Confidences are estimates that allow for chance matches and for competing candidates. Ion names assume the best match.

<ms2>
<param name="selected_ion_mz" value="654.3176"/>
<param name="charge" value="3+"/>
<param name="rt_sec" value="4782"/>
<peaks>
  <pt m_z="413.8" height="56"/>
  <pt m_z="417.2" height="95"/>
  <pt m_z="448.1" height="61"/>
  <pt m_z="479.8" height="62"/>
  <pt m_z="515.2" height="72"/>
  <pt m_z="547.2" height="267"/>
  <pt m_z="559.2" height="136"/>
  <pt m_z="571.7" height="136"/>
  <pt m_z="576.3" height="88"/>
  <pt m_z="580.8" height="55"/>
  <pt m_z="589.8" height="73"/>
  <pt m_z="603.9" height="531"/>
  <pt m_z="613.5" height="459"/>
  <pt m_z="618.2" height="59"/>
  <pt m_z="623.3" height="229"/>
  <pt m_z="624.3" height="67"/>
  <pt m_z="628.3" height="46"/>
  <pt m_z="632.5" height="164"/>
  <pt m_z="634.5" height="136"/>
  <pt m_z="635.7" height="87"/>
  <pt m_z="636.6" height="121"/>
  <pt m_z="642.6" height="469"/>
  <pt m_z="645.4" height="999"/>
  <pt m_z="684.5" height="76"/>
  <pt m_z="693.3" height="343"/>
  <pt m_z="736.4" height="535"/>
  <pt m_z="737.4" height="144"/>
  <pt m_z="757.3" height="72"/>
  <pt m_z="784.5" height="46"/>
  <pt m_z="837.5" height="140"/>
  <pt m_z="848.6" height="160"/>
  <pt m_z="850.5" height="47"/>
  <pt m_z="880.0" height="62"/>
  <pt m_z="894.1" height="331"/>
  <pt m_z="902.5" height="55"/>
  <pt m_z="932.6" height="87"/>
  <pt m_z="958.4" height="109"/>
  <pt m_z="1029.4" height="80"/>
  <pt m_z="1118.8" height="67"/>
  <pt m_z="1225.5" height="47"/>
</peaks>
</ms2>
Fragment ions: b5++ at 417.2, y3 at 448.1, y7++ at 479.8, y8++ at 515.2, y4 at 576.3, y10++ at 613.5, b3 at 623.3, b3 isotope at 624.3, b10-H2O++ at 684.5, b10++ at 693.3, b4 at 736.4, b4 isotope at 737.4, b11++ at 757.3, b12++ at 837.5, b13++ at 894.1, b6 at 932.6, y7 at 958.4, y8 at 1029.4, b8 at 1118.8, y10 at 1225.5
Candidates: {"[TMT6plex]-YVMLPVADQDQC[Carbamidomethyl]IR + an aluminium ion in place of three protons (+23.958 Da) (site open)": "high, 90%"}
Protein: Haptoglobin (HP, P00738); Organism: Homo sapiens

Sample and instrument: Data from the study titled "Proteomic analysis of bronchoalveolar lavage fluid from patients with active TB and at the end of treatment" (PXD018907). Organism: Homo sapiens. Recorded for this sample: material: bronchoalveolar lavage fluid supernatant; mixed groups: active TB pretreatment and end of treatment in one TMT set; extract: albumin and IgG depleted, C18 StageTip fractionated peptides; fraction: fraction 5. Digestion: trypsin. The instrument was Orbitrap Fusion Lumos, and the fragmentation method was CID. Fragment m/z values are accurate only to about 0.5.